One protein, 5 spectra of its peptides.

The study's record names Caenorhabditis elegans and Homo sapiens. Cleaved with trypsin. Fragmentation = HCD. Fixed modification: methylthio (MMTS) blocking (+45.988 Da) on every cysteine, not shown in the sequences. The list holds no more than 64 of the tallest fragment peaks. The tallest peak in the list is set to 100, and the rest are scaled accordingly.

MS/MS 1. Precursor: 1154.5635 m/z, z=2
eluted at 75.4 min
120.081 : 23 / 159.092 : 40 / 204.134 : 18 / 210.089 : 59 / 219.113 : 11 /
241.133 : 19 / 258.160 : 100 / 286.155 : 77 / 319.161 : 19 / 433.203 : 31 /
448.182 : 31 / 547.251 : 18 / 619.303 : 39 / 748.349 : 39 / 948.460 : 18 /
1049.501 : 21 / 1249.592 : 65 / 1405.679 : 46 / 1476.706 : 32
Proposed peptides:
1. WVFAGGDVAGVAETTVESVNDGK - confident
Fragment matches: imm. F 120.08 | imm. W 159.09 | y_2 204.13 | internal-FA 219.11 | a_2 258.16 | b_2 286.16 | y_3 319.16 | y_4 433.20 | y_6 619.30 | y_7 748.35 | y_9 948.46 | y_10 1049.50 | y_12 1249.59 | y_14 1405.68 | y_15 1476.71

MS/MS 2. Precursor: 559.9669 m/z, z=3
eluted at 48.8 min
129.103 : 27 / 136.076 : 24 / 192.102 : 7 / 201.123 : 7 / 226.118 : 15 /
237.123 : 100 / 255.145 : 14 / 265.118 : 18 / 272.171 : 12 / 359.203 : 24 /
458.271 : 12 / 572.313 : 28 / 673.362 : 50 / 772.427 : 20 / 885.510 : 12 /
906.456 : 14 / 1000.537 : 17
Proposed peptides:
1. TYGLDKDLVTNVSPR - confident
Fragment matches: imm. Y 136.08 | internal-VT 201.12 | a_2 237.12 | y_2-NH3 255.15 | b_2 265.12 | y_2 272.17 | y_3 359.20 | y_4 458.27 | y_5 572.31 | y_6 673.36 | y_7 772.43 | y_8 885.51 | b_8 906.46 | y_9 1000.54

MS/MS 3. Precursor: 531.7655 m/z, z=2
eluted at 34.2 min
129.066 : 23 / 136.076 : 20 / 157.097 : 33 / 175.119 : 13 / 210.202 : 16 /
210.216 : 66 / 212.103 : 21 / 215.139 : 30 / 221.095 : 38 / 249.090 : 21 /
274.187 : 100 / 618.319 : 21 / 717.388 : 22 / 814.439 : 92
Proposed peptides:
1. M[Oxidation]TPNITDVR - confident
Fragment matches: y_1 175.12 | internal-PN 212.10 | internal-IT 215.14 | a_2 221.10 | b_2 249.09 | y_2 274.19 | y_6 717.39 | y_7 814.44

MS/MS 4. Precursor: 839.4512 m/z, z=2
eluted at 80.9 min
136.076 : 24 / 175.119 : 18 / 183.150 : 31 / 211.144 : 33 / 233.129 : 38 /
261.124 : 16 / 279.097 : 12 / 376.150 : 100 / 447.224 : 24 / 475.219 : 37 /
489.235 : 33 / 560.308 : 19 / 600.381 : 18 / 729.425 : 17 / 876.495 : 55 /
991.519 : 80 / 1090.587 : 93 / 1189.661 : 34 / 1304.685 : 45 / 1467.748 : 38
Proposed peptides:
1. LPYDVVDFEIQLAR - probable
Fragment matches: imm. Y 136.08 | y_1 175.12 | a_2 183.15 | b_2 211.14 | internal-PY-CO 233.13 | internal-PY 261.12 | internal-YD 279.10 | internal-PYD 376.15 | internal-PYDV 475.22 | b_4 489.24 | y_5 600.38 | y_6 729.43 | y_7 876.50 | y_8 991.52 | y_9 1090.59 | y_10 1189.66 | y_11 1304.69 | y_12 1467.75

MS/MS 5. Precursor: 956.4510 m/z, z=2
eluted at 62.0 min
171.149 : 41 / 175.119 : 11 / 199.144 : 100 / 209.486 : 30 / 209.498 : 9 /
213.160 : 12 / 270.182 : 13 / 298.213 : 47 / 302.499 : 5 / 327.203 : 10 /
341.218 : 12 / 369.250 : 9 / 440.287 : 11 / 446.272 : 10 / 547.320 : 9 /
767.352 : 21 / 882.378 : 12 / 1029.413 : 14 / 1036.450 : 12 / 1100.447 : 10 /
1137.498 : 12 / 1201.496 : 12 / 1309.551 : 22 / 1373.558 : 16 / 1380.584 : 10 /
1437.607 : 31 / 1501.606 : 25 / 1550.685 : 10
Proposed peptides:
1. VVVLGAGDTAM[Oxidation]DCATSALR - confident
Fragment matches: a_2 171.15 | y_1 175.12 | b_2 199.14 | internal-VL 213.16 | internal-VLG 270.18 | b_3 298.21 | internal-VLGA 341.22 | internal-VVLG 369.25 | y_4 446.27 | y_5 547.32 | y_7 767.35 | y_8 882.38 | y_9 1029.41 | y_10-CH4SO 1036.45 | y_10 1100.45 | y_11-CH4SO 1137.50 | y_11 1201.50 | y_13-CH4SO 1309.55 | y_13 1373.56 | y_14-CH4SO 1380.58 | y_15-CH4SO 1437.61 | y_15 1501.61 | y_16-CH4SO 1550.69

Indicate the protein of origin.
Dihydropyrimidine dehydrogenase [NADP(+)] (dpyd-1, Q18164, Caenorhabditis elegans).

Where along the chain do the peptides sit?
LPYDVVDFEIQLAR (249-262), VVVLGAGDTAMDCATSALR (349-367), WVFAGGDVAGVAETTVESVNDGK (489-511), TYGLDKDLVTNVSPR (589-603), MTPNITDVR (724-732).

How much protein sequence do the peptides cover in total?
80 of 1059 residues; coverage 8%.